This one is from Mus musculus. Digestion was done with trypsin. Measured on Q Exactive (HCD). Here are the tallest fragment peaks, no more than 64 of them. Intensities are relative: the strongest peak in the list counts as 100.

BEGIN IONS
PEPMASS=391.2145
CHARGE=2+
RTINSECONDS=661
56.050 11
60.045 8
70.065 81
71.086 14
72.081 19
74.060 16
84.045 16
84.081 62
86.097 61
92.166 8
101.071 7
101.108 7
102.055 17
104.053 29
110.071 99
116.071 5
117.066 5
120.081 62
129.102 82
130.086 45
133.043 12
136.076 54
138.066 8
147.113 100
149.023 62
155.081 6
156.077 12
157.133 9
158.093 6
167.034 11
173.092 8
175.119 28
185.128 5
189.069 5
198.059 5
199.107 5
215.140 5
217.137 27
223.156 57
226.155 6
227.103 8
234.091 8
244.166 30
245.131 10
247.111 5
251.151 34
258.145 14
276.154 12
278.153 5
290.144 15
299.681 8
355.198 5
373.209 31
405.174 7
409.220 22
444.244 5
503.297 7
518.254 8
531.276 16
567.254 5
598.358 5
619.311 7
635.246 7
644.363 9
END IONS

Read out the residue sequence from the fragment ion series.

The precursor ion at m/z 391.2145 carries charge 2+, so its neutral mass is 780.414 Da.

Start at 19.018 (water plus a proton) and follow the y series from the C-terminus:
y1 147.113: +128.095 = K
y2 276.154: +129.041 = E
y3 373.209: +97.055 = P
y4 444.244: +71.035 = A
y5 531.276: +87.032 = S
y6 644.363: +113.087 = L/I
Remaining mass between the last y ion and MH+: 137.06 = H

b series, read from the N-terminus, beginning at a proton (1.007):
b2 251.151: +250.144 = possibly H + L/I
b4 409.220: +158.069 = possibly A + S, or G + T
What remains between the final b ion and the whole peptide (MH+, less water)? 354.19 = an unresolved gap

The peptide assignment is HISAPEK, for which the calculated mass is 780.413 Da. The masses do not tell L from I, so that choice is not read from the ladders.

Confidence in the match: very high
Matched peaks:
- 60.05: imm(S)
- 70.07: imm(P)
- 84.05: imm(E-H2O)
- 84.08: imm(K-NH3)
- 86.10: imm(L/I)
- 101.11: imm(K)
- 102.06: imm(E)
- 110.07: imm(H)
- 129.10: y(1)-H2O
- 130.09: y(1)-NH3
- 147.11: y(1)
- 199.11: internal PE-CO
- 223.16: a(2)
- 227.10: internal PE
- 251.15: b(2)
- 258.15: y(2)-H2O
- 276.15: y(2)
- 355.20: y(3)-H2O
- 373.21: y(3)
- 409.22: b(4)
- 444.24: y(4)
- 531.28: y(5)
- 644.36: y(6)